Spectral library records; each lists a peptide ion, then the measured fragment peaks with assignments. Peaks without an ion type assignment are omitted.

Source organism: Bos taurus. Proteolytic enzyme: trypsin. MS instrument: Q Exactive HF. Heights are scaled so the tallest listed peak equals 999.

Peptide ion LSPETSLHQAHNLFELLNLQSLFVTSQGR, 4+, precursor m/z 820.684
227.102 53 int. PE
228.134 123 int. NL
232.140 94 y_2
242.150 56 int. LQ
261.158 59 int. LF
311.172 97 int. LQS-18
329.185 44 int. LQS
341.219 60 int. LLN
348.192 57 int. SLF
360.200 88 y_3
447.231 295 y_4
548.278 714 y_5
552.793 47 y_10-18^2+
647.345 613 y_6
658.326 51 b_12^2+
714.868 66 b_13^2+
777.384 46 y_7-17
788.399 70 b_14^2+
794.414 999 y_7
844.410 50 b_15-17^2+
852.922 341 b_15^2+
900.449 76 b_16-18^2+
907.495 218 y_8
909.465 443 b_16^2+
966.010 208 b_17^2+
966.512 288 b_17^2+ isotope
994.532 472 y_9
1014.016 44 b_18-18^2+
1023.026 402 b_18^2+
1023.526 569 b_18^2+ isotope
1079.566 154 b_19^2+
1122.591 141 y_10
1143.590 76 b_20^2+
1178.104 117 b_21-18^2+
1235.675 55 y_11
Estimated confidence: 0.99

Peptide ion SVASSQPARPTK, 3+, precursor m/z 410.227
101.071 165 immonium Q
129.102 92 y_1-18
130.086 37 y_1-17
131.081 61 int. AS-28
141.066 34 int. AS-18
147.112 49 y_1
159.076 127 int. AS
159.113 999 a_2
187.107 267 b_2
198.087 32 int. SQ-18
216.098 161 int. SQ
240.133 28 b_3-18
248.159 37 y_2
335.204 57 y_6^2+
345.214 28 y_3
390.228 62 y_7-18^2+
390.724 58 y_7-17^2+
442.748 47 y_8^2+
486.269 78 y_9^2+
491.255 56 b_10^2+
513.279 31 y_10-17^2+
521.785 221 y_10^2+
669.403 569 y_6
797.458 42 y_7
884.495 34 y_8
Estimated confidence: 0.99

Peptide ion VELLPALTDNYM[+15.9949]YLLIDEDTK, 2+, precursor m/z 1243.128
199.180 70 int. LL-28
201.122 125 a_2
211.143 41 int. LP
227.175 50 int. LL
229.118 800 b_2
243.135 39 int. EL
248.161 178 y_2
282.180 59 int. LPA
342.202 999 b_3
356.218 38 int. ELL
363.188 83 y_3
383.227 49 int. PALT
427.289 55 a_4
455.287 81 b_4
492.230 152 y_4
498.255 87 int. PALTD
607.256 301 y_5
612.297 46 int. PALTDN
623.375 95 b_6
720.340 205 y_6
833.423 236 y_7
946.510 105 y_8
983.984 68 y_17-64^2+
1015.974 194 y_17^2+
1109.562 148 y_9
1192.607 57 y_10-64
1256.597 133 y_10
1533.699 101 y_12
1648.729 82 y_13
1685.788 94 y_14-64
1749.797 216 y_14
1862.874 64 y_15
1966.968 227 y_17-64
2030.964 362 y_17
Estimated confidence: 0.99

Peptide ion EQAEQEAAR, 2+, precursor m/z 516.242
84.045 97 immonium E-18
101.071 105 immonium Q
102.055 248 a_1
112.087 21 immonium R-17
158.092 26 y_1-17
172.108 169 int. QA-28
175.119 177 y_1
183.076 171 int. AE-18
200.103 139 int. QA
201.087 41 int. AE
229.130 23 y_2-17
246.156 68 y_2
258.108 35 b_2
311.135 61 b_3-18
312.118 110 b_3-17
317.193 256 y_3
329.146 38 b_3
428.224 24 y_4-18
446.235 210 y_4
507.235 999 precursor-18^2+
685.328 26 y_6-18
697.281 25 b_6-18
703.336 371 y_6
768.321 20 b_7-18
Estimated confidence: 0.98